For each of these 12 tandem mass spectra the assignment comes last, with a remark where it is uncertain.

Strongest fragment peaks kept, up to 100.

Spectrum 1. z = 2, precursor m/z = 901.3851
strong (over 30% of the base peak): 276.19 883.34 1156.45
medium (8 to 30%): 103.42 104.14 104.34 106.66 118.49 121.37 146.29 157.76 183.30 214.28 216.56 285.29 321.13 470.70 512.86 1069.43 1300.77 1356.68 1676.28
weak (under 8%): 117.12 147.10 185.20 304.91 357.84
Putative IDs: {"LDVGNFSWGSE[Methyl]C[Carbamidomethyl]C[Carbamidomethyl]TR": 0.30, "LDVGNFSWGSEC[Carbamidomethyl]C[Carbamidomethyl]TR[Methyl]": 0.05, "other": 0.65}
The peaks do not settle the modification site.
Measured neutral mass: 1800.756 Da
Fragment ions for the first candidate: 883.34 = y7+, 1069.43 = y8+, 1156.45 = y9+

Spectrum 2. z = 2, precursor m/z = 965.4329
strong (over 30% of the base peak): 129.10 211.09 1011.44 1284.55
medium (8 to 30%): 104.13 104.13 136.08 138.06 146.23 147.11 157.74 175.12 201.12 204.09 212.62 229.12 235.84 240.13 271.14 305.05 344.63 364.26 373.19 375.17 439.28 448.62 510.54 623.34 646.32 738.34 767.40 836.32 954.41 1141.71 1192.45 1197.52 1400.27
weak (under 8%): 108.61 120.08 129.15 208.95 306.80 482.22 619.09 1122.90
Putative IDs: {"LDVGNFSWGSEC[Carbamidomethyl]C[Carbamidomethyl]TR[Methyl]K": 0.40, "other": 0.60}
Measured neutral mass: 1928.851 Da
Fragment ions: 147.11 = y1+, 738.34 = y5+, 954.41 = y7+, 1011.44 = y8+, 1197.52 = y9+, 1284.55 = y10+, 229.12 = b2+, 646.32 = b6+, 129.10 = y1-H2O+, 482.22 = b5-NH3+, 201.12 = a2+, 271.14 = int(VGN), 120.08 = F immonium

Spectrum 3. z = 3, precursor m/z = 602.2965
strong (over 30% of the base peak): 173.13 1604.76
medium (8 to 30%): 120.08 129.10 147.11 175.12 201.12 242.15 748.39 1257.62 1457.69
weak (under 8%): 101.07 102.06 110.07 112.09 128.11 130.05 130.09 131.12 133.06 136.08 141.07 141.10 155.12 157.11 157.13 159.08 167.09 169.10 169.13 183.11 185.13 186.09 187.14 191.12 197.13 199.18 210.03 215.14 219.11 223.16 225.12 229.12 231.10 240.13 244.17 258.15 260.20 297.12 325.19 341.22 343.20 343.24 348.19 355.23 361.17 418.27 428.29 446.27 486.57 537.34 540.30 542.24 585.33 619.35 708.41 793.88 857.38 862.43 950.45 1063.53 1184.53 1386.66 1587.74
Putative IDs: {"TVFAEH[Carbamidomethyl]ISDEC[Carbamidomethyl]KRR": 0.70, "other": 0.30}
Measured neutral mass: 1803.868 Da
Fragment ions: 175.12 = y1+, 619.35 = y4+, 748.39 = y5+, 950.45 = y7+, 1063.53 = y8+, 1257.62 = y9+, 1386.66 = y10+, 1457.69 = y11+, 486.57 = y11+++, 1604.76 = y12+, 201.12 = b2+, 348.19 = b3+, 157.11 = y1-H2O+, 1587.74 = y12-NH3+, 793.88 = y12-H2O++, 183.11 = b2-H2O+, 173.13 = a2+, 191.12 = int(FA-CO), 219.11 = int(FA), 542.24 = int(FAEH[Carbamidomethyl]), 102.06 = E immonium, 110.07 = H immonium, 112.09 = R-NH3 immonium, 120.08 = F immonium

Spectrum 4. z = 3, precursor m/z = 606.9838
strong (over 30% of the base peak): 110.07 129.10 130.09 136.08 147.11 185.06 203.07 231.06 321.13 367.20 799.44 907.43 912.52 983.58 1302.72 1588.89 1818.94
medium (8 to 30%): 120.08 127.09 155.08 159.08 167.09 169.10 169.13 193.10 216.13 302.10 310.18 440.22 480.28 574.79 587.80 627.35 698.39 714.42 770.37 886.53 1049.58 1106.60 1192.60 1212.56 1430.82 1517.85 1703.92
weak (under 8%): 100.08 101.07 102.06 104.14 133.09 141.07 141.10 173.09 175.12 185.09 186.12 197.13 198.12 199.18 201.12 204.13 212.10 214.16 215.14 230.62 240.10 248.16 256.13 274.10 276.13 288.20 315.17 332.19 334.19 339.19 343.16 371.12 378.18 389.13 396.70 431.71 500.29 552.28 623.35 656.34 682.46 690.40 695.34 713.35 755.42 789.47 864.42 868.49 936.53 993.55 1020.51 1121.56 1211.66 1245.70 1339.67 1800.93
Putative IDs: {"DDASK[Carbamidomethyl]PVHLTAFLGYK": 0.50, "DDASKPVH[Carbamidomethyl]LTAFLGYK": 0.20, "other": 0.30}
The peaks do not settle the modification site.
Measured neutral mass: 1817.930 Da
Fragment ions for the first candidate: 147.11 = y1+, 310.18 = y2+, 367.20 = y3+, 480.28 = y4+, 627.35 = y5+, 698.39 = y6+, 799.44 = y7+, 912.52 = y8+, 1049.58 = y9+, 1245.70 = y11+, 623.35 = y11++, 1430.82 = y12+, 1517.85 = y13+, 1588.89 = y14+, 1703.92 = y15+, 231.06 = b2+, 302.10 = b3+, 389.13 = b4+, 770.37 = b7+, 907.43 = b8+, 1020.51 = b9+, 1121.56 = b10+, 1192.60 = b11+, 1339.67 = b12+, 129.10 = y1-H2O+, 130.09 = y1-NH3+, 371.12 = b4-H2O+, 552.28 = b10-H2O++, 587.80 = b11-H2O++, 203.07 = a2+, 274.10 = a3+, 1818.94 = prec+, 141.07 = int(AS-H2O), 155.08 = int(TA-H2O), 159.08 = int(AS), 169.13 = int(PV-CO), 173.09 = int(TA), 197.13 = int(PV), 215.14 = int(LT), 334.19 = int(PVH), 110.07 = H immonium, 120.08 = F immonium, 136.08 = Y immonium

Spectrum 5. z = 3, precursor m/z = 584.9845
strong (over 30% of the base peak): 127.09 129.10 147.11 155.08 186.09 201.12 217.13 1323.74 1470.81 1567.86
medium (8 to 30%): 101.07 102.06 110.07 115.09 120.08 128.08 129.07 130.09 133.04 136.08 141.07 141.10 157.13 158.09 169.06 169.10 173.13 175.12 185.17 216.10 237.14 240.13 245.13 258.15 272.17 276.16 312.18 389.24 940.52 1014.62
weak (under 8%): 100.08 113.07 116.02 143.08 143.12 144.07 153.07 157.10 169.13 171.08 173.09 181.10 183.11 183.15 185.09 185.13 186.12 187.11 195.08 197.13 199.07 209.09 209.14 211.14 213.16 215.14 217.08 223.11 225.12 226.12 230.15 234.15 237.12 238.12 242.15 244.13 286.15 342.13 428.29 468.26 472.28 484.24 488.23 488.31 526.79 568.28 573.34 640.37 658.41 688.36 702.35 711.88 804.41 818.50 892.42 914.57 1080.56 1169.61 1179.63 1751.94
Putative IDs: {"ANPFGGASHAK[Carbamidomethyl]GIVLEK": 0.70, "other": 0.30}
Measured neutral mass: 1751.932 Da
Fragment ions: 147.11 = y1+, 276.16 = y2+, 389.24 = y3+, 488.31 = y4+, 658.41 = y6+, 914.57 = y8+, 1323.74 = y13+, 1470.81 = y14+, 1567.86 = y15+, 186.09 = b2+, 129.10 = y1-H2O+, 130.09 = y1-NH3+, 258.15 = y2-H2O+, 169.06 = b2-NH3+, 158.09 = a2+, 101.07 = int(GA-CO), 129.07 = int(GA), 185.17 = int(IV-CO), 213.16 = int(IV), 216.10 = int(GAS), 217.13 = int(PF-CO), 245.13 = int(PF), 102.06 = E immonium, 110.07 = H immonium, 120.08 = F immonium

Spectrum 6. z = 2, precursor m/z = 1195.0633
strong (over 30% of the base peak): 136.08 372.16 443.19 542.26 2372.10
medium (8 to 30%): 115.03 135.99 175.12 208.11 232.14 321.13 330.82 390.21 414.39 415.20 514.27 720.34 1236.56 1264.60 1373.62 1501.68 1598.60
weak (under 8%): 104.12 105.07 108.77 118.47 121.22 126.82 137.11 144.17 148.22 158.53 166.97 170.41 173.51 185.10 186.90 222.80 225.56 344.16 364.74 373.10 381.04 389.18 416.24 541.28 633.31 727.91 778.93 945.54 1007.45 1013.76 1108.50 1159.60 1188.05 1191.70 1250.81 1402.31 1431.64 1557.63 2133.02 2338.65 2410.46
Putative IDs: no peptide assigned
Measured neutral mass: 2388.112 Da

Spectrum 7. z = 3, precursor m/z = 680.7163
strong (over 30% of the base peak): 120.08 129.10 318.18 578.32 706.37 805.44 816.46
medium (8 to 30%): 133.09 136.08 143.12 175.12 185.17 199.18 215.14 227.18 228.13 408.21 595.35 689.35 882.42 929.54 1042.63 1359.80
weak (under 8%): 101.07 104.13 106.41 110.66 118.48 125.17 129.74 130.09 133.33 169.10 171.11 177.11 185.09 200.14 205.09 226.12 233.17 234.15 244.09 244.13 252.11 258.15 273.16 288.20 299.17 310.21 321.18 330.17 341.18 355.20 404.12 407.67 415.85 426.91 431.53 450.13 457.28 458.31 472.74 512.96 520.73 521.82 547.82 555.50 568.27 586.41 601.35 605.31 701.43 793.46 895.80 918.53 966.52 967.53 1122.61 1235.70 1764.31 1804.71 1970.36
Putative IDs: {"KKPAGPS[Formyl]VSELIVQAVSSSK": 0.15, "K[Formyl]KPAGPSVSELIVQAVSSSK": 0.15, "other": 0.70}
The peaks do not settle the modification site.
Measured neutral mass: 2039.127 Da
Fragment ions for the first candidate: 234.15 = y2+, 321.18 = y3+, 408.21 = y4+, 578.32 = y6+, 706.37 = y7+, 805.44 = y8+, 918.53 = y9+, 129.10 = b2++, 793.46 = b8+, 1122.61 = b11+, 1235.70 = b12+, 130.09 = y1-NH3+, 689.35 = y7-NH3+, 226.12 = int(PAG), 258.15 = int(AVS), 299.17 = int(VQA), 330.17 = int(SEL), 101.07 = Q immonium

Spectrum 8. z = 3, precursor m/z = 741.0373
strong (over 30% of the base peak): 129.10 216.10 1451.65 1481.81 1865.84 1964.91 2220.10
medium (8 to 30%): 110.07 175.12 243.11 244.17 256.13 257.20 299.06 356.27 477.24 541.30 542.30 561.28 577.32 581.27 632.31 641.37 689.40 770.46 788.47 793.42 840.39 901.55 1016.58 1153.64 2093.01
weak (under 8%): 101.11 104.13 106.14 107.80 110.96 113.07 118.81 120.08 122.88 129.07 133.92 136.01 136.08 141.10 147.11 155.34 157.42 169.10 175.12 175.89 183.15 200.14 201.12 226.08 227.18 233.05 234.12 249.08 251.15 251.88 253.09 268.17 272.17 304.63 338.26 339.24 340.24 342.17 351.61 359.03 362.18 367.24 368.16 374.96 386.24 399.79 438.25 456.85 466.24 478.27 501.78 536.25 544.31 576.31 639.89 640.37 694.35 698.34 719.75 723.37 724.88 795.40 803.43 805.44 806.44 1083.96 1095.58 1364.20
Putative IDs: {"KKVWLDPNETNEIANANSR plus a sodium ion in place of a proton (+21.982 Da), site not determined": 0.40, "other": 0.60}
Measured neutral mass: 2220.090 Da
Fragment ions: 175.12 = y1+, 561.28 = y5+, 632.31 = y6+, 1451.65 = y13+, 840.39 = y15++, 1865.84 = y16+, 1964.91 = y17+, 2093.01 = y18+, 698.34 = y18+++, 257.20 = b2+, 129.10 = b2++, 356.27 = b3+, 770.46 = b6+, 795.40 = b13++, 338.26 = b3-H2O+, 339.24 = b3-NH3+, 101.11 = a1+

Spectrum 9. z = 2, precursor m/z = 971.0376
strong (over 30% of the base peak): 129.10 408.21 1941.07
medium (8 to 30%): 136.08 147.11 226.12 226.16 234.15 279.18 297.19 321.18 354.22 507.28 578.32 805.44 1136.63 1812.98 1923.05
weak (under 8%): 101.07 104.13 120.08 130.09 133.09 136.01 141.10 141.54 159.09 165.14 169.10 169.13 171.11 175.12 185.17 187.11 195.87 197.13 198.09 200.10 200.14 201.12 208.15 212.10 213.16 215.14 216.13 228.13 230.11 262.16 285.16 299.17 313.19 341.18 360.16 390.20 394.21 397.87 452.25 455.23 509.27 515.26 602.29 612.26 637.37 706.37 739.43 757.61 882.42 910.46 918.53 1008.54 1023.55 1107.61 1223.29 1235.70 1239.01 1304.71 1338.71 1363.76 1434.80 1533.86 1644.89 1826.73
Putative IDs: {"KPAGPSVSE[Carbamidomethyl]LIVQAVSSSK": 0.75, "other": 0.25}
Measured neutral mass: 1940.061 Da
Fragment ions: 147.11 = y1+, 234.15 = y2+, 321.18 = y3+, 408.21 = y4+, 507.28 = y5+, 578.32 = y6+, 706.37 = y7+, 805.44 = y8+, 918.53 = y9+, 1304.71 = y12+, 1644.89 = y16+, 1812.98 = y18+, 226.16 = b2+, 297.19 = b3+, 354.22 = b4+, 637.37 = b7+, 910.46 = b9+, 1023.55 = b10+, 1136.63 = b11+, 1235.70 = b12+, 1363.76 = b13+, 1434.80 = b14+, 1533.86 = b15+, 129.10 = y1-H2O+, 130.09 = y1-NH3+, 216.13 = y2-H2O+, 390.20 = y4-H2O+, 208.15 = b2-H2O+, 279.18 = b3-H2O+, 1941.07 = prec+, 141.10 = int(PA-CO), 169.10 = int(PA), 171.11 = int(AV), 185.17 = int(IV-CO), 187.11 = int(SV), 200.10 = int(QA), 200.14 = int(VQ-CO), 213.16 = int(IV), 226.12 = int(PAG), 228.13 = int(VQ), 299.17 = int(VQA), 341.18 = int(GPSV), 509.27 = int(PAGPSV), 101.07 = Q immonium

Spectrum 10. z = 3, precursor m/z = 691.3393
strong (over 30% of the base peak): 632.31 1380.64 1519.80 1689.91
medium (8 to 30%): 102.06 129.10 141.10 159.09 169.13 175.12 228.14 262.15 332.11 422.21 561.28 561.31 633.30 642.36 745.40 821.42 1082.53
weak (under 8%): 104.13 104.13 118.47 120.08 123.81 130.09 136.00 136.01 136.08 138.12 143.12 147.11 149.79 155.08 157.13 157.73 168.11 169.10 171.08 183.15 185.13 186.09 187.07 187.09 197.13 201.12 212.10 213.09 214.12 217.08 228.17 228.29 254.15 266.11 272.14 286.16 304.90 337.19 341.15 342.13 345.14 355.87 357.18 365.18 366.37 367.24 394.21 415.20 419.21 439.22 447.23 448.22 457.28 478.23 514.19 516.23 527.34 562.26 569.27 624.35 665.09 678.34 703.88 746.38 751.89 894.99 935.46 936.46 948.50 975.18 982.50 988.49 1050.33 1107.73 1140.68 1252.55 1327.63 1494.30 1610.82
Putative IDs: {"KVWLDPNETN[Deamidated]EIANANSR": 0.25, "KVWLDPN[Deamidated]ETNEIANANSR": 0.10, "other": 0.65}
The peaks do not settle the modification site.
Measured neutral mass: 2070.996 Da
Fragment ions for the first candidate: 175.12 = y1+, 262.15 = y2+, 447.23 = y4+, 561.28 = y5+, 632.31 = y6+, 745.40 = y7+, 228.17 = b2+, 527.34 = b4+, 642.36 = b5+, 982.50 = b8+, 1327.63 = b11+, 624.35 = b5-H2O+, 341.15 = int(PNE), 345.14 = int(NET), 415.20 = int(WLD), 102.06 = E immonium, 159.09 = W immonium

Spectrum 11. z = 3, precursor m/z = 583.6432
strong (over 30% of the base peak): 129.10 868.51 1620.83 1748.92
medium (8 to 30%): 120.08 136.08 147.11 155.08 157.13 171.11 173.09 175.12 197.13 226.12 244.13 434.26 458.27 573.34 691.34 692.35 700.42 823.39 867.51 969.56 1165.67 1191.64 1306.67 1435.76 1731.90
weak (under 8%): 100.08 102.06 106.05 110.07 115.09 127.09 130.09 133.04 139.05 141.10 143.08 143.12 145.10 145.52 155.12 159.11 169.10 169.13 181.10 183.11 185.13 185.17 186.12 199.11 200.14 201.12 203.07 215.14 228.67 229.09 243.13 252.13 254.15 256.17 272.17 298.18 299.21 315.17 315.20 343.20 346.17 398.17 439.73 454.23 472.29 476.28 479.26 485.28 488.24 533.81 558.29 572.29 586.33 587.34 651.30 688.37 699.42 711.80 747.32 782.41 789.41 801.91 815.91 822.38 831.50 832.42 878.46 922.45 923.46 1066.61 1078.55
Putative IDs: no confident match
Measured neutral mass: 1747.908 Da

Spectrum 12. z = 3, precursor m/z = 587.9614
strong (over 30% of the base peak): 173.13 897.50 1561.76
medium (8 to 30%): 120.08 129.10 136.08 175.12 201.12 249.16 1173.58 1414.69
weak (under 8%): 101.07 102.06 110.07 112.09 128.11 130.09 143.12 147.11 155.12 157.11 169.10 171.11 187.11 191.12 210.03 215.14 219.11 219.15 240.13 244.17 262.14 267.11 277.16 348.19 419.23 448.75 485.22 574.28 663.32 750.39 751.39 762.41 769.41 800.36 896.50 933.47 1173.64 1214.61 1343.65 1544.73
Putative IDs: {"TVFAEHISDEC[Carbamidomethyl]KR[Methyl]R": 0.20, "TVFAEHISDE[Methyl]C[Carbamidomethyl]KRR": 0.10, "TVFAEHISDEC[Carbamidomethyl]K[Methyl]RR": 0.05, "other": 0.65}
The peaks do not settle the modification site.
Measured neutral mass: 1760.862 Da
Fragment ions for the first candidate: 175.12 = y1+, 762.41 = y5+, 1214.61 = y9+, 1343.65 = y10+, 1414.69 = y11+, 1561.76 = y12+, 201.12 = b2+, 348.19 = b3+, 419.23 = b4+, 157.11 = y1-H2O+, 663.32 = y10-H2O++, 1544.73 = y12-NH3+, 173.13 = a2+, 191.12 = int(FA-CO), 219.11 = int(FA), 267.11 = int(EH), 485.22 = int(FAEH), 102.06 = E immonium, 110.07 = H immonium, 112.09 = R-NH3 immonium, 120.08 = F immonium

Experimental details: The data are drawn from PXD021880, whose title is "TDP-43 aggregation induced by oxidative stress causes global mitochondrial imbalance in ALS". Biological source: Mus musculus. Digestion protease: trypsin. The mass spectrometer used for acquisition was Q Exactive HF. These are deconvoluted peaks, so an ion of higher charge, the precursor included, can appear at its 1+ m/z.